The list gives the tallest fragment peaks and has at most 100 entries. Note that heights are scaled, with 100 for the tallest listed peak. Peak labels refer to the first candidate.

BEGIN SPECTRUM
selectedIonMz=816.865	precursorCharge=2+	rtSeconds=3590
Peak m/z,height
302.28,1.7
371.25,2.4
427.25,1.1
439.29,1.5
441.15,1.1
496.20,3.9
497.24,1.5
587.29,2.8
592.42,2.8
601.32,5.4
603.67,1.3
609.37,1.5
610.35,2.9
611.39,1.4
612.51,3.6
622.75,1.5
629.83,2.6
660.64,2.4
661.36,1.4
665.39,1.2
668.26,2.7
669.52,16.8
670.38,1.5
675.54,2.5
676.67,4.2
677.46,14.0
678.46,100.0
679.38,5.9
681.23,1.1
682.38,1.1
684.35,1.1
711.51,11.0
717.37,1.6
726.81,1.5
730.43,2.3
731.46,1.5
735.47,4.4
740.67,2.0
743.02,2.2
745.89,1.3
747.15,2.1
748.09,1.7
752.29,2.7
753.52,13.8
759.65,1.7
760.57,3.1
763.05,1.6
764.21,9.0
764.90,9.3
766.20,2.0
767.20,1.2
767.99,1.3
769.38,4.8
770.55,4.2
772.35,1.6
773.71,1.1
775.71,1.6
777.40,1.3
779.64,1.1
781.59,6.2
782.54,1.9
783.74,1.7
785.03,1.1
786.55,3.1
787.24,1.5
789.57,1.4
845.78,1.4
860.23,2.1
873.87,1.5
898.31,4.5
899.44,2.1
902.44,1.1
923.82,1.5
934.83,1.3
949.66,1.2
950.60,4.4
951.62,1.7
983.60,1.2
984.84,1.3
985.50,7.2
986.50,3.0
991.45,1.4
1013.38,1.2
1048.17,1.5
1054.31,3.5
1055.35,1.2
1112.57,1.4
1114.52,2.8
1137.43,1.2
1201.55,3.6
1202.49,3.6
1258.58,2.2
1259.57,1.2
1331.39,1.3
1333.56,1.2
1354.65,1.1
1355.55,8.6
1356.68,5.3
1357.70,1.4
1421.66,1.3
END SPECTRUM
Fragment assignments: y4 496.20, y6 769.38, y7 898.31, y8 985.50, y9 1114.52, y10 1201.55, y10++ 601.32, y11 1258.58, y11++ 629.83, y12 1355.55, y12++ 678.46, y6-NH3 752.29, y12-H2O++ 669.52, y4 iso1 497.24, y7 iso1 899.44, y8 iso1 986.50, y11 iso1 1259.57, y12 iso1 1356.68
Sequences that fit: {"YNPGSESEC(+57.02)IGHFK(+8.01)": "very high"}
Modified residues: carbamidomethylation on C9 and a heavy SILAC label on K14
Chemical formula: C64[13C]6H101N17[15N]2O24S
Calculated monoisotopic mass: 1631.7130 Da
Matched intensity: 46%
Bond coverage: 8 of 13
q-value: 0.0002
From protein: DnaJ homolog subfamily C member 13 (DNAJC13, O75165)
Location: 1762-1775
Species: Homo sapiens
Observed mass: 1631.715 Da

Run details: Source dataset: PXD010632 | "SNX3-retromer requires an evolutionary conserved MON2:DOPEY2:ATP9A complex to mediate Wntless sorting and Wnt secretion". Species: Homo sapiens. Peptides were produced with trypsin as the protease. Instrument = LTQ Orbitrap Velos; fragmentation = CID. Fragments were measured at unit resolution, so match them within 0.5 m/z.